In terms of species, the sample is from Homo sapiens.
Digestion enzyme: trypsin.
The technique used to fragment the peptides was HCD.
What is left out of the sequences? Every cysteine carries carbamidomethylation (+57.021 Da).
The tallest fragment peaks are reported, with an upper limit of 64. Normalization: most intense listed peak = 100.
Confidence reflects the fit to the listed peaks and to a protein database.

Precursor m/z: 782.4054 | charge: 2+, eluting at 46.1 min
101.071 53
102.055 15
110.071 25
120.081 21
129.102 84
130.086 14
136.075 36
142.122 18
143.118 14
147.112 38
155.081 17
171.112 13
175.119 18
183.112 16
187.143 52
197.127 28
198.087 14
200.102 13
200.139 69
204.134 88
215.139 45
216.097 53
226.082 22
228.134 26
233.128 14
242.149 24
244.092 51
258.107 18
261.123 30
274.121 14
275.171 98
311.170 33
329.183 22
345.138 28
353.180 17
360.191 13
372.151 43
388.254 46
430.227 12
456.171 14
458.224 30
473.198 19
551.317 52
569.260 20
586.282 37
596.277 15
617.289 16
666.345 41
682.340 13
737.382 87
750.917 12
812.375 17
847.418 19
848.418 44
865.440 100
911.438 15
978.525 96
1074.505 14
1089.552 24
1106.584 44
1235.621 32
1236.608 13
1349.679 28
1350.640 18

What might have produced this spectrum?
{"ITNEQLQADYLAGK": "very strong"}

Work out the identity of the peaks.
ion	m/z
Imm-Q	101.071
Imm-E	102.055
y1-H2O	129.102
y1-NH3	130.086
Imm-Y	136.075
y1	147.112
a2	187.143
b2-H2O	197.127
int. TN-H2O	198.087
int. QA	200.102
y2	204.134
b2	215.139
int. TN	216.097
int. NE-H2O	226.082
int. QL	242.149
int. NE	244.092
int. EQ	258.107
y3	275.171
b3-H2O	311.170
b3	329.183
int. TNE	345.138
y7-H2O(2+)	360.191
int. NEQ	372.151
y4	388.254
a4	430.227
b4	458.224
int. TNEQ	473.198
y5	551.317
b5-NH3	569.260
b5	586.282
y6	666.345
b6-NH3	682.340
y7	737.382
y8-NH3	848.418
y8	865.440
y9	978.525
y10-NH3	1089.552
y10	1106.584
y11	1235.621
y12	1349.679

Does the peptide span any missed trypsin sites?
No, none.